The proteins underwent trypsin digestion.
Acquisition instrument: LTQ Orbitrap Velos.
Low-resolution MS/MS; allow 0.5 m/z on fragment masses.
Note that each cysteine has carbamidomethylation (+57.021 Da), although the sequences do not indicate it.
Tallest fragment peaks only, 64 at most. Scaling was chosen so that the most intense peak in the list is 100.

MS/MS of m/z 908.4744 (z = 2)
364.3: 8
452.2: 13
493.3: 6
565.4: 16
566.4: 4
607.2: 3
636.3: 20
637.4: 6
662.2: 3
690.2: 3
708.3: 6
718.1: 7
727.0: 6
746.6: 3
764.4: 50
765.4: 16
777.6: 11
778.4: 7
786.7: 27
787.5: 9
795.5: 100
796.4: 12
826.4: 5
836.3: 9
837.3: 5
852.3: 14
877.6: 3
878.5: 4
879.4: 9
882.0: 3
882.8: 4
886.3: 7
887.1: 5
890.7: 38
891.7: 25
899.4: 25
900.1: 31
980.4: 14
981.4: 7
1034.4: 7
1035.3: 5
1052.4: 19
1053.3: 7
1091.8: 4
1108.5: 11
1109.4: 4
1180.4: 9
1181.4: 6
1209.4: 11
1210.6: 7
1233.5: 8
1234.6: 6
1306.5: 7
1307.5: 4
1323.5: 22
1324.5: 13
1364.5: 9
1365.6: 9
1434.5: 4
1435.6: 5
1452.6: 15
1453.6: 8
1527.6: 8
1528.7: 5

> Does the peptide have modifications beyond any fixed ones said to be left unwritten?
No, nothing to report.

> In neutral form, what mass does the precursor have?
Evaluating 2 × (m/z − 1.00728) gives 1814.934 Da.

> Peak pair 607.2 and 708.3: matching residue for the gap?
A gap of 101.1 fits threonine (T), residue mass 101.0.

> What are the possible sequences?
ILHENTQTDKALYNR
Estimated confidence: secure, 99%

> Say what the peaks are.
364.3: b3; 452.2: y3; 493.3: b4; 565.4: y4; 566.4: y4 isotope; 607.2: b5; 636.3: y5; 637.4: y5 isotope; 662.2: y11++; 690.2: b6-H2O; 708.3: b6; 727.0: y12++; 764.4: y6; 765.4: y6 isotope; 795.5: y13++; 836.3: b7; 837.3: b7 isotope; 852.3: y14++; 879.4: y7; 899.4: precursor-H2O++; 980.4: y8; 981.4: y8 isotope; 1034.4: b9-H2O; 1052.4: b9; 1053.3: b9 isotope; 1108.5: y9; 1109.4: y9 isotope; 1180.4: b10; 1181.4: b10 isotope; 1209.4: y10; 1210.6: y10 isotope; 1233.5: b11-H2O; 1306.5: y11-NH3; 1307.5: y11-NH3 isotope; 1323.5: y11; 1324.5: y11 isotope; 1364.5: b12; 1365.6: b12 isotope; 1434.5: y12-H2O; 1435.6: y12-NH3; 1452.6: y12; 1453.6: y12 isotope; 1527.6: b13; 1528.7: b13 isotope